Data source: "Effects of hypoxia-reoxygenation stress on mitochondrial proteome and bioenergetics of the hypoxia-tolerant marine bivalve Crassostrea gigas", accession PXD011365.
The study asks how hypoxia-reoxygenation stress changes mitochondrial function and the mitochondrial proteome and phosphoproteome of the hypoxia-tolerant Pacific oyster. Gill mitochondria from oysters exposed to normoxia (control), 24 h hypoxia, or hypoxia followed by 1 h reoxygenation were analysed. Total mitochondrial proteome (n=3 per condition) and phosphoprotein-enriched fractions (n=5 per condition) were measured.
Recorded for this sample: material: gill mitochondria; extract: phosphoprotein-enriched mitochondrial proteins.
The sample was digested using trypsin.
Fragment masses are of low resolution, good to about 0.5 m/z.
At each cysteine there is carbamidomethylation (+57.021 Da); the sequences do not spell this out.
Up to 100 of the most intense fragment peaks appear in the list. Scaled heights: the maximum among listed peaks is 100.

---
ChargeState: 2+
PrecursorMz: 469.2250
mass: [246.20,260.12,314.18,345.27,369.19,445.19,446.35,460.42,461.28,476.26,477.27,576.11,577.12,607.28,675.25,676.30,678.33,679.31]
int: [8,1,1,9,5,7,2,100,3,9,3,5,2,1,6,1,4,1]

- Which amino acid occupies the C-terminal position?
  Arginine, i.e. R.

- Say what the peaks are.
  [(246.20, "y2 +AR"), (345.27, "y3 +V"), (476.26, "y4 +M"), (678.33, "y6 +AM"), (260.12, "b2 +QM"), (445.19, "b4-NH3"), (576.11, "b5-NH3"), (675.25, "b6-NH3"), (460.42, "prec-H2O 2+"), (446.35, "b4-NH3 iso1"), (477.27, "y4 iso1"), (577.12, "b5-NH3 iso1"), (676.30, "b6-NH3 iso1"), (679.31, "y6 iso1")]

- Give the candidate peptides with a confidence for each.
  {"QMAMMVAR": "99%"}

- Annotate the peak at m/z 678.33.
  The ion observed at m/z 678.33 is y6. It represents the last 6 residues (AMMVAR), charge 1+.

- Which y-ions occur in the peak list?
  y2, y3, y4 and y6.